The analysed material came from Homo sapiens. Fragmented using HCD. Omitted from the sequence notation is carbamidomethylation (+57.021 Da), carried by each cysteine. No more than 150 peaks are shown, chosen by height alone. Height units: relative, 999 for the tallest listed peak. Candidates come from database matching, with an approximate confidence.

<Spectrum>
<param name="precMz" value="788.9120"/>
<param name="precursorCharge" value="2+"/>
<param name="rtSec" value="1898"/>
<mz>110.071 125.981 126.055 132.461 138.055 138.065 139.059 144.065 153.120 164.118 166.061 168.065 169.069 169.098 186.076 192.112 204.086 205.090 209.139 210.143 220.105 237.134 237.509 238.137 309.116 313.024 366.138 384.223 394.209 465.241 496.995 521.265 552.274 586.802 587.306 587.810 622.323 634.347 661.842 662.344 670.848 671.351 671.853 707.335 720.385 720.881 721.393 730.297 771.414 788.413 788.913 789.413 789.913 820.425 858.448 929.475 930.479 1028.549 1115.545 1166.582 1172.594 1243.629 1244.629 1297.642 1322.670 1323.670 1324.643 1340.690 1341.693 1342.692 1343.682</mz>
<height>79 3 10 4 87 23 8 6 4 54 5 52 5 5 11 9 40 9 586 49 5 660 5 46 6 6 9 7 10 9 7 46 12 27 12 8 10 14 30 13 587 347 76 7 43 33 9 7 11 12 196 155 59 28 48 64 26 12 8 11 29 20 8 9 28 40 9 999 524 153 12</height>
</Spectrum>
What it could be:
* HVPAGSVASHLGTTSR [almost certain]
Formula: C66H109N23O22
Explained intensity: 91%
Bonds covered: 10 of 15
Protein match: Tumor necrosis factor ligand superfamily member 8 (TNFSF8, P32971)
Position in protein: 21-36
Protein's organism: Homo sapiens
Neutral mass: 1575.809 Da
Fragment matches:
521.265,y5+
634.347,y6+
771.414,y7+
858.448,y8+
929.475,y9+
465.241,y9++
1028.549,y10+
1172.594,y12+
586.802,y12++
1243.629,y13+
622.323,y13++
1340.690,y14+
670.848,y14++
720.385,y15++
237.134,b2+
1322.670,y14-H2O+
1323.670,y14-NH3+
661.842,y14-H2O++
1297.642,b14-H2O+
209.139,a2+
788.913,precursor++
169.098,int PA
110.071,imm H
210.143,a2+ isotope
238.137,b2+ isotope
587.306,y12++ isotope
587.810,y12++ 2nd isotope
662.344,y14-H2O++ isotope
671.351,y14++ isotope
671.853,y14++ 2nd isotope
720.881,y15++ isotope
789.413,precursor++ isotope
789.913,precursor++ 2nd isotope
930.479,y9+ isotope
1244.629,y13+ isotope
1341.693,y14+ isotope
1342.692,y14+ 2nd isotope